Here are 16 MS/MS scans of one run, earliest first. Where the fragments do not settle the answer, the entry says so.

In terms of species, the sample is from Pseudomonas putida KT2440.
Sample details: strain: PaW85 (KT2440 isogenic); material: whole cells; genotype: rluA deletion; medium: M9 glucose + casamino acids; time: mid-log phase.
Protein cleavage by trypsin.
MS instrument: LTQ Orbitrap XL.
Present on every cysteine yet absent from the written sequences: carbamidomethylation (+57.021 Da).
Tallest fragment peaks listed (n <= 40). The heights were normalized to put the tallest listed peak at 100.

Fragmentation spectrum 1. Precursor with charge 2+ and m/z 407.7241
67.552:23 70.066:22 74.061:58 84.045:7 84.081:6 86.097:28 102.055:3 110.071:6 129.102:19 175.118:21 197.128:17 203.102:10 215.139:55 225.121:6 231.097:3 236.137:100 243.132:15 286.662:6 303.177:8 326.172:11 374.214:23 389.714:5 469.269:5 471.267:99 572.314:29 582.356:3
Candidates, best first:
1) ELTPAQR [very high, 99%]
Mods: none
Intensity explained: 84%
Assigned peaks: Imm-P 70.066, Imm-T 74.061, Imm-E-H2O 84.045, Imm-L/I 86.097, a1 102.055, y1 175.118, a2 215.139, b2-H2O 225.121, y4²⁺ 236.137, b2 243.132, y5²⁺ 286.662, y2 303.177, b3-H2O 326.172, y3 374.214, y4 471.267, y5 572.314

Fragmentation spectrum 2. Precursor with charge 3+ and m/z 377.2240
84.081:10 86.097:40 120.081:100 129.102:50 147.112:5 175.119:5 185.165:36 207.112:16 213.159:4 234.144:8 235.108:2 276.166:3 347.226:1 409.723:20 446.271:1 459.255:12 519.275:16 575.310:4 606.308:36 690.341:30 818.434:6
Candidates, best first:
1) VIVKDEAVTR [very high, 99%]
Mods: none
Intensity explained: 42%
Assigned peaks: Imm-K-NH3 84.081, Imm-L/I 86.097, y1 175.119, a2 185.165, b2 213.159, y2 276.166, y7²⁺ 409.723, y4 446.271, y8²⁺ 459.255, y5 575.310, y6 690.341, y7 818.434

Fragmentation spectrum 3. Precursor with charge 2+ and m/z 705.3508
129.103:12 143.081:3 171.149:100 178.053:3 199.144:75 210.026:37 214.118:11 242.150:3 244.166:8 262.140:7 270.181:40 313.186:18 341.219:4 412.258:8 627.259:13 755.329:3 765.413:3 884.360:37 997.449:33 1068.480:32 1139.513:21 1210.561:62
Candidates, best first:
1) VVAAAIEQSYDDK at M+1 [high, 90%]
Mods: none
Intensity explained: 91%
Assigned peaks: y1-H2O 129.103, internal AA 143.081, a2 171.149, b2 199.144, internal AAA 214.118, internal VAA 242.150, y2 262.140, b3 270.181, internal VAAA 313.186, b4 341.219, b5 412.258, y5 627.259, y6 755.329, b8-NH3 765.413, y7 884.360, y8 997.449, y9 1068.480, y10 1139.513, y11 1210.561

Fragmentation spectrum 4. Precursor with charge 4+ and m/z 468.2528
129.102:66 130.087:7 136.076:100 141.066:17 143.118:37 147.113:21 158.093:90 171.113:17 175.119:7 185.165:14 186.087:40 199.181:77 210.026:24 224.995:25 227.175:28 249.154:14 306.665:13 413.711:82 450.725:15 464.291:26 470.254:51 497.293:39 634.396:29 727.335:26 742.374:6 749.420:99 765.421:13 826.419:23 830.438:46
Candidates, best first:
1) LIVAAEGNYLVDDHGRK [high, 90%]
Mods: none
Intensity explained: 55%
Assigned peaks: y1-H2O 129.102, y1-NH3 130.087, Imm-Y 136.076, internal VA-CO 143.118, y1 147.113, internal VA 171.113, a2 199.181, b2 227.175, y4²⁺ 249.154, y5²⁺ 306.665, y7²⁺ 413.711, y8²⁺ 470.254, y4 497.293, y7 826.419

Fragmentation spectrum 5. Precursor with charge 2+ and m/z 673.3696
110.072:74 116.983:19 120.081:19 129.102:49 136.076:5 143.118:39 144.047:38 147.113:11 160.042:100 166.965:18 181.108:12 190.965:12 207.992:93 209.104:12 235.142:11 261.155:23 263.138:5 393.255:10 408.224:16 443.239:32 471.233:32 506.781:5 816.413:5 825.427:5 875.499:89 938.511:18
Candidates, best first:
1) VYAHPSGLIFNK [very high, 99%]
Mods: none
Intensity explained: 56%
Assigned peaks: Imm-H 110.072, Imm-F 120.081, y1-H2O 129.102, Imm-Y 136.076, y1 147.113, internal AH-CO 181.108, internal AH 209.104, a2 235.142, y2 261.155, b2 263.138, y3 408.224, a4 443.239, b4 471.233, y9²⁺ 506.781, b8 825.427, y8 875.499, b9 938.511

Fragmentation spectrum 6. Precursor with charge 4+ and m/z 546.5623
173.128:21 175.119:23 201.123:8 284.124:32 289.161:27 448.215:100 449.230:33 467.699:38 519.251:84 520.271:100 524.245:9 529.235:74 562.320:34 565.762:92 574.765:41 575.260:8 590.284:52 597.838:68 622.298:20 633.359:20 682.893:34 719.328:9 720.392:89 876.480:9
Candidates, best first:
1) KKPLETLTPDALGVSLASTNK [high, 90%]
Mods: none
Intensity explained: 41%
Assigned peaks: internal PDA 284.124, y4 449.230, y5 520.271, b10²⁺ 562.320, b11²⁺ 597.838, y6 633.359, b13²⁺ 682.893, y7 720.392, y9 876.480

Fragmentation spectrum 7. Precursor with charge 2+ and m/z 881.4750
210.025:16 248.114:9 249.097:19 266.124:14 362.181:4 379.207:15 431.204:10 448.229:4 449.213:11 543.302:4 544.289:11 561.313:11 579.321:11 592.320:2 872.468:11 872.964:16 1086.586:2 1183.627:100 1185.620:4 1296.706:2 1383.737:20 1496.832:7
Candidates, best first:
1) QHISLPPEALATTEVR [high, 90%]
Mods: none
Intensity explained: 85%
Assigned peaks: b2-H2O 248.114, b2-NH3 249.097, b2 266.124, b3-NH3 362.181, b3 379.207, b4-H2O 448.229, b4-NH3 449.213, b5-H2O 561.313, b5 579.321, y11²⁺ 592.320, prec-H2O²⁺ 872.468, prec-NH3²⁺ 872.964, b10 1086.586, y11 1183.627, y12 1296.706, y13 1383.737, y14 1496.832

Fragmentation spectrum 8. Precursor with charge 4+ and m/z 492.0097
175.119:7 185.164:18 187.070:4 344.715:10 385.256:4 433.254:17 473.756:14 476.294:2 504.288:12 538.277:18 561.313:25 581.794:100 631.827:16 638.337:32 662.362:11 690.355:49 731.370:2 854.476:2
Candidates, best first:
1) RYLAGELSEEEFRPLR [very high, 99%]
Mods: none
Intensity explained: 89%
Assigned peaks: y1 175.119, internal GE 187.070, y5²⁺ 344.715, y3 385.256, b3 433.254, y7²⁺ 473.756, a4 476.294, b4 504.288, y8²⁺ 538.277, b5 561.313, y9²⁺ 581.794, y10²⁺ 638.337, a6 662.362, b6 690.355, y12²⁺ 731.370

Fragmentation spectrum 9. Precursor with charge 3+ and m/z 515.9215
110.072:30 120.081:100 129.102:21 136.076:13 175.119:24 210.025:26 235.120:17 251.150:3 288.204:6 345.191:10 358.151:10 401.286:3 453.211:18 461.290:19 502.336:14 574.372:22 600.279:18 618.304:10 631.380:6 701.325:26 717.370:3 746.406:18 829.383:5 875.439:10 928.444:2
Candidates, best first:
1) FGYHLVQTFYRD [high, 90%]
Mods: none
Intensity explained: 55%
Assigned peaks: Imm-H 110.072, Imm-F 120.081, Imm-Y 136.076, internal HL 251.150, internal GYH 358.151, y3 453.211, y4 600.279, b5 618.304, y5 701.325, b6 717.370, y6 829.383, y7 928.444

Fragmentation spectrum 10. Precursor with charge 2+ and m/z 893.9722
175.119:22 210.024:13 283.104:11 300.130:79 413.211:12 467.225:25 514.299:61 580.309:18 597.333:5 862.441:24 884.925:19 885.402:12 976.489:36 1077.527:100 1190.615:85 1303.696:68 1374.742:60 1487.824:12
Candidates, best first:
1) NGQLALLTNGYQPLER [very high, 99%]
Mods: none
Intensity explained: 93%
Assigned peaks: y1 175.119, b3-NH3 283.104, b3 300.130, b4 413.211, b5-NH3 467.225, y4 514.299, b6-NH3 580.309, b6 597.333, y7 862.441, y8 976.489, y9 1077.527, y10 1190.615, y11 1303.696, y12 1374.742, y13 1487.824

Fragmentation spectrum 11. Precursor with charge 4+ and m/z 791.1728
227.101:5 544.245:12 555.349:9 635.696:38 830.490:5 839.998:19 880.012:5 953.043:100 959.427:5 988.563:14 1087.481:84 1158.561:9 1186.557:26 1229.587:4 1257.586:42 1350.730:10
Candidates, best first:
1) YFRSEFEAGVAPESAATLRPDLAKPIVVGA [low, 60%]
Assigned peaks: internal PE 227.101, b9²⁺ 544.245, y6 555.349, y19³⁺ 635.696, y17²⁺ 839.998, y19²⁺ 953.043, b7 959.427, y20²⁺ 988.563, b9 1087.481, a10 1158.561, b10 1186.557, a11 1229.587, b11 1257.586

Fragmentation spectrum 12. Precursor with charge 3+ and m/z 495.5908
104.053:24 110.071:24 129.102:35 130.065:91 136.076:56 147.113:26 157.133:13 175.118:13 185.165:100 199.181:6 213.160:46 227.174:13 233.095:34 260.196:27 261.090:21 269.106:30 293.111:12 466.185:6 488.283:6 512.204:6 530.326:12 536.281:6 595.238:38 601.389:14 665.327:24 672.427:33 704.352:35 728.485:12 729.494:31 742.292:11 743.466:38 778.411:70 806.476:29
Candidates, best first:
1) HMGWTEAADLIIK [very high, 99%]
Mods: none
Intensity explained: 33%
Assigned peaks: Imm-M 104.053, Imm-H 110.071, y1-H2O 129.102, y1 147.113, y2 260.196, b2 269.106, b4 512.204, b5-H2O 595.238, y5 601.389, y6 672.427, b6 742.292, y7 743.466

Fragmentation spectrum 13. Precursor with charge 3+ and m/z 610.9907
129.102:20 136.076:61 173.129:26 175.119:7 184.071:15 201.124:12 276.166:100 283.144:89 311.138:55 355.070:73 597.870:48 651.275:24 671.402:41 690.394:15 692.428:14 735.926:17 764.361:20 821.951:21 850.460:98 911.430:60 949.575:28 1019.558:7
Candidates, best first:
1) MGGDEFTLLLQPRPTR [high, 90%]
Mods: none
Intensity explained: 39%
Assigned peaks: y1 175.119, y2 276.166, y10²⁺ 597.870, y11²⁺ 671.402, y12²⁺ 735.926, y14²⁺ 821.951, y15²⁺ 850.460

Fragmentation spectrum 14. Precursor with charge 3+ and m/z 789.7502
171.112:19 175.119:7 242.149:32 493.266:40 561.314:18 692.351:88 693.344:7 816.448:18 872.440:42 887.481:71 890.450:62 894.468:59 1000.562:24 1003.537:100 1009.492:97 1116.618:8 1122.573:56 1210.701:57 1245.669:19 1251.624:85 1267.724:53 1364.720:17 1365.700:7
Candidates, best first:
1) RGTFVMPTLIELDSFDELKR [high, 90%]
Mods: none
Intensity explained: 71%
Assigned peaks: y1 175.119, b9-H2O²⁺ 493.266, b5 561.314, b6 692.351, b8-H2O 872.440, b8 890.450, y7 894.468, b9 1003.537, y8 1009.492, b10 1116.618, y9 1122.573, b11 1245.669, y10 1251.624, y11 1364.720
Looks chimeric with: VAAAGPLLAAELDALGK [z=2] - b2 171.112, b3 242.149, y8 816.448, y9 887.481, y10 1000.562, y12 1210.701, y13 1267.724

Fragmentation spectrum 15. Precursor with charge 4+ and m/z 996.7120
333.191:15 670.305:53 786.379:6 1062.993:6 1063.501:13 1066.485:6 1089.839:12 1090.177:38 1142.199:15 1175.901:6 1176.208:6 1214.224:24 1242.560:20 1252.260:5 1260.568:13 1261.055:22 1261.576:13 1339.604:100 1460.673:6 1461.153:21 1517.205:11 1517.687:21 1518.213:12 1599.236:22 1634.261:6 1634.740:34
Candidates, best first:
1) ACIDTGVAYLDTAIHEEPGKICETPPWYGNYEWK [high, 90%]
Mods: only the fixed ones
Intensity explained: 58%
Assigned peaks: y2 333.191, y10²⁺ 670.305, y17²⁺ 1062.993, b28³⁺ 1063.501, y27³⁺ 1089.839, y27³⁺+i 1090.177, y9 1242.560, y20²⁺ 1260.568, y10 1339.604, y24²⁺ 1460.673, y25²⁺ 1517.205, y27²⁺ 1634.261

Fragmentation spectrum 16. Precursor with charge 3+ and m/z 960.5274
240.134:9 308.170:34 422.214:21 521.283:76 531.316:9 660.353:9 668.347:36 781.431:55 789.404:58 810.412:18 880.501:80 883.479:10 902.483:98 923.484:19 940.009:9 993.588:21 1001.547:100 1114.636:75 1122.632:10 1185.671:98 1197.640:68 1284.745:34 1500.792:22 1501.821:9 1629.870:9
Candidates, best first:
1) LGHNVFIVIEKESEVALVIEEAAELK [very high, 99%]
Mods: none
Intensity explained: 88%
Assigned peaks: b3 308.170, b4 422.214, b5 521.283, y5 531.316, y6 660.353, b6 668.347, b7 781.431, y7 789.404, b8 880.501, b16²⁺ 883.479, y8 902.483, b17²⁺ 940.009, b9 993.588, y9 1001.547, y10 1114.636, b10 1122.632, y11 1185.671, y12 1284.745, y14 1500.792, y15 1629.870